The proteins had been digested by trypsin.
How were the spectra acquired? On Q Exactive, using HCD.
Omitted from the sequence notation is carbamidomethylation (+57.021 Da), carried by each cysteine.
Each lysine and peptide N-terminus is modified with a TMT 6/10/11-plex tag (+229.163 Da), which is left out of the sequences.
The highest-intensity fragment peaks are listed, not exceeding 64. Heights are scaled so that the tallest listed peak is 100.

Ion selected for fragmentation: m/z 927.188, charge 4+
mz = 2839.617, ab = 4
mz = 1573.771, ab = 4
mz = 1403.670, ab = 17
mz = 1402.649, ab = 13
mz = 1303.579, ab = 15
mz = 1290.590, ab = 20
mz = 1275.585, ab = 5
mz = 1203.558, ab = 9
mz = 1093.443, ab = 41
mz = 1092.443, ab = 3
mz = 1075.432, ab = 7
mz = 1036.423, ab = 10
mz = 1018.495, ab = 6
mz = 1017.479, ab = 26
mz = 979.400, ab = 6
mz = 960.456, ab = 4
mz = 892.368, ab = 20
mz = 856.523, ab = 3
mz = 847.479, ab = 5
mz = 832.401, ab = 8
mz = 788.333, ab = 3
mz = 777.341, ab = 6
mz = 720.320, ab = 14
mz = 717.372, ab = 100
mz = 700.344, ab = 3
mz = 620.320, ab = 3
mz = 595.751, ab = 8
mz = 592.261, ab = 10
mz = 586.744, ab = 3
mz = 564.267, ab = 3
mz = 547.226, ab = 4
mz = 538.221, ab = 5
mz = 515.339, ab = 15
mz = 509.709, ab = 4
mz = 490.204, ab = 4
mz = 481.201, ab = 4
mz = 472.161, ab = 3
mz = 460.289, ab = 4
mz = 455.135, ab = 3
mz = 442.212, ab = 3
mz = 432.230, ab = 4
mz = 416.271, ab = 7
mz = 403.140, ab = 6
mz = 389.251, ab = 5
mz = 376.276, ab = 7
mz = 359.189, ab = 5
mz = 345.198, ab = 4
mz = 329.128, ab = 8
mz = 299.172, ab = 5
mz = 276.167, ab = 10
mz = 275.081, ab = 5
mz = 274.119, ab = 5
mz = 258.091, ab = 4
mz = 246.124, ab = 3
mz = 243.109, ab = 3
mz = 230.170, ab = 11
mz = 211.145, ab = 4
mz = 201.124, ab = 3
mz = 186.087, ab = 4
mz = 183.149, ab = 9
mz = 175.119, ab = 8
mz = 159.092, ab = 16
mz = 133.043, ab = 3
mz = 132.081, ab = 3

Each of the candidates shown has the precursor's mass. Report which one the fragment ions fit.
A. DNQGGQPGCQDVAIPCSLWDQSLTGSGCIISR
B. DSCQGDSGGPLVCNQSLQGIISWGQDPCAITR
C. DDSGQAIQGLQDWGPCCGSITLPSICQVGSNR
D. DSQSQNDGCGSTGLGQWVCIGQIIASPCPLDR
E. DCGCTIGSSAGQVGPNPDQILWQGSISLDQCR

B; DSCQGDSGGPLVCNQSLQGIISWGQDPCAITR. Tally of matched b and y ions: 2 for A, 25 for B, 2 for C, 3 for D and 2 for E.

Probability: 0.99
Fragment annotation: 133.043 = imm C(cam); 159.092 = imm W; 175.119 = y(1); 183.149 = int PL-28; 186.087 = int QG; 201.124 = int SL; 211.145 = int PL; 230.170 = whole tag; 243.109 = int NQ; 246.124 = int SW-28; 258.091 = int PC; 274.119 = int SW; 275.081 = int CN; 276.167 = y(2); 299.172 = int LQG; 329.128 = int PCA; 345.198 = b(1); 359.189 = y(6)^2; 389.251 = y(3); 403.140 = int CNQ; 432.230 = b(2); 442.212 = int PCAI; 460.289 = y(4); 564.267 = a(3); 592.261 = b(3); 620.320 = y(5); 700.344 = y(6)-17; 717.372 = y(6); 720.320 = b(4); 777.341 = b(5); 832.401 = y(7); 892.368 = b(6); 960.456 = y(8); 979.400 = b(7); 1017.479 = y(9); 1036.423 = b(8); 1075.432 = b(9)-18; 1093.443 = b(9); 1203.558 = y(10); 1275.585 = a(11); 1290.590 = y(11); 1303.579 = b(11); 1402.649 = b(12); 1403.670 = y(12); 1573.771 = y(14)